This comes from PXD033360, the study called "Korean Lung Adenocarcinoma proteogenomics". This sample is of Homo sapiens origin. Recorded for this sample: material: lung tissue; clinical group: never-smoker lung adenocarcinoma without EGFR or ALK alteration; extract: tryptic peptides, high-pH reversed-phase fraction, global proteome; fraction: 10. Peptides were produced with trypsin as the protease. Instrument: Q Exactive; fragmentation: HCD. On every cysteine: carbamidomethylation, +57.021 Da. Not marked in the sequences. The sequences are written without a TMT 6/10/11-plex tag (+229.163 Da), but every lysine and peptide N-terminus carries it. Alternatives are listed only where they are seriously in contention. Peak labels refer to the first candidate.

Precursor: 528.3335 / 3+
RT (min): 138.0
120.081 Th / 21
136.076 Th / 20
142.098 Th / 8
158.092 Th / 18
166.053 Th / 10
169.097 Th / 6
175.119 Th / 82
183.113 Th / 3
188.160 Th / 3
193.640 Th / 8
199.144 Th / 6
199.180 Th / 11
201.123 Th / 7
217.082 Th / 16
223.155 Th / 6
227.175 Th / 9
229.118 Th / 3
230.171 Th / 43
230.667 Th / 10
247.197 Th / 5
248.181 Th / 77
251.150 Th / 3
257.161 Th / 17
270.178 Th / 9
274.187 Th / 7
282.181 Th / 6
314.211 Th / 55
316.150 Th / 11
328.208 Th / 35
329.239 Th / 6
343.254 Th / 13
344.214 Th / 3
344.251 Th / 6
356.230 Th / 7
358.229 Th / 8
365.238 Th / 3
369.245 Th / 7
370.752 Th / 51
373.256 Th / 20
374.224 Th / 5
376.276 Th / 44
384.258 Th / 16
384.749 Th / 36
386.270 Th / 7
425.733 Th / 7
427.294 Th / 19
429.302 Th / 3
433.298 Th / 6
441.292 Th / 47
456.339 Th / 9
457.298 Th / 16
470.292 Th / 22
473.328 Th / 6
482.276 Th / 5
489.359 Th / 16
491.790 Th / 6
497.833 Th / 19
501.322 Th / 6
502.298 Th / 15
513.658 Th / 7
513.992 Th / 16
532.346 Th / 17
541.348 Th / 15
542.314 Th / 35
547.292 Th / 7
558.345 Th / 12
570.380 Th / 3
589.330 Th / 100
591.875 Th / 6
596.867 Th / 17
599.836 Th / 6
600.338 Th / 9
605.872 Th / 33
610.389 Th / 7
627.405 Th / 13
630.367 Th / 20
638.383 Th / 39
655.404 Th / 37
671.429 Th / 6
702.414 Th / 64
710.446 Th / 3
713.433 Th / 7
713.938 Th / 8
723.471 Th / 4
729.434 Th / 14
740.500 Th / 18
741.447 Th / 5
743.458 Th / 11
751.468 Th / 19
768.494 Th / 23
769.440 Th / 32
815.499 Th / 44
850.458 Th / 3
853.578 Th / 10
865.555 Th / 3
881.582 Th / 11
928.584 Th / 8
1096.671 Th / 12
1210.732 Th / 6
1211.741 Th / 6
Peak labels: y5 = 589.33, y1 = 175.12, y6 = 702.41, b6++ = 441.29, y7 = 815.50, cleaved tag = 230.17, b4-NH3 = 638.38, b4 = 655.40, b5++ = 384.75, b4++ = 328.21, b9++ = 605.87, b5 = 768.49, b2-NH3 = 470.29, y3 = 373.26, int(ILIS) = 427.29, b5-NH3 = 751.47, b7++ = 497.83, y1-NH3 = 158.09, a5 = 740.50, y2-NH3 = 257.16, b8-H2O++ = 532.35, b9-H2O++ = 596.87, int(SE) = 217.08, y4 = 502.30, b8++ = 541.35, y10 = 1096.67, int(SEV) = 316.15, b6 = 881.58, int(IL-CO) = 199.18, a6 = 853.58, int(IL) = 227.18, y8 = 928.58, b1++ = 193.64, y2 = 274.19, b1 = 386.27, y3-NH3 = 356.23, int(IS) = 201.12, int(PA) = 169.10, b9 M+1 = 1211.74, b9 = 1210.73, int(PAI) = 282.18, int(VV) = 199.14, int(EV) = 229.12, int(IS-H2O) = 183.11
Possible sequences:
#1 RTPAILISEVVR	0.99
Modifications: only the fixed ones
Elemental formula: C68[13C]4H128N19[15N]O19
Calculated monoisotopic mass: 1581.9769 Da
Intensity explained: 57%
Bonds covered: 10 of 11
Stretches of unproven order: P3-A4